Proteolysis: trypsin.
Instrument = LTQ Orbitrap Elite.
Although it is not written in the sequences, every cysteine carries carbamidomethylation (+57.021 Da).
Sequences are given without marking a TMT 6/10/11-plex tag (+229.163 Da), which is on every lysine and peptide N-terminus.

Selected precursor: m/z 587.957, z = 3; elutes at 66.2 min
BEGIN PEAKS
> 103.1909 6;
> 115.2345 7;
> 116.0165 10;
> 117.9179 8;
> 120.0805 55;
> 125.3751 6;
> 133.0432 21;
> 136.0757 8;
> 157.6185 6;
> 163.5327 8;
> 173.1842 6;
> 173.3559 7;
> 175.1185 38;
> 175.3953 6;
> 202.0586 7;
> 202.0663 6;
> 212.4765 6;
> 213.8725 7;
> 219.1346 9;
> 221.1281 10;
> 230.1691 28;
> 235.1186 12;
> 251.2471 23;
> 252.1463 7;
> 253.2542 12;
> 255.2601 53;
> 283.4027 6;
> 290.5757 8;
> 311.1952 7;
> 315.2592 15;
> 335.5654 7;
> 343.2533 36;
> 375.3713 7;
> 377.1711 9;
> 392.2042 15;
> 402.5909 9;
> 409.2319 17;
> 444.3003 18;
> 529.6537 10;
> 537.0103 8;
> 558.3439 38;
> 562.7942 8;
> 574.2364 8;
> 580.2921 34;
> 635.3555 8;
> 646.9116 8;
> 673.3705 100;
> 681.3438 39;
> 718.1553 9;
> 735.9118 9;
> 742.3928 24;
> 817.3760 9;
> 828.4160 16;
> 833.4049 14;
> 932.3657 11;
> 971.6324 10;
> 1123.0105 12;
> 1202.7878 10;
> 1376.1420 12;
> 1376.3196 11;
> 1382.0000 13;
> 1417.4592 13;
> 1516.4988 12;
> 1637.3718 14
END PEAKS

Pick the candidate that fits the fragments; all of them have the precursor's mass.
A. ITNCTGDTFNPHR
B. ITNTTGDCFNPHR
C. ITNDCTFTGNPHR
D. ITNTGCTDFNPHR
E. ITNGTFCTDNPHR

The answer is C. b and y ions matched to peaks: 5 for A, 5 for B, 10 for C, 5 for D and 5 for E.

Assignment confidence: 99%
Matched peaks: 120.0805 imm. F; 133.0432 imm. C(cam); 175.1185 y1; 230.1691 cleaved tag; 235.1186 internal-PH; 315.2592 a1; 343.2533 b1; 392.2042 y3-NH3; 409.2319 y3; 444.3003 b2; 558.3439 b3; 580.2921 y5; 673.3705 b4; 681.3438 y6; 828.4160 y7; 833.4049 b5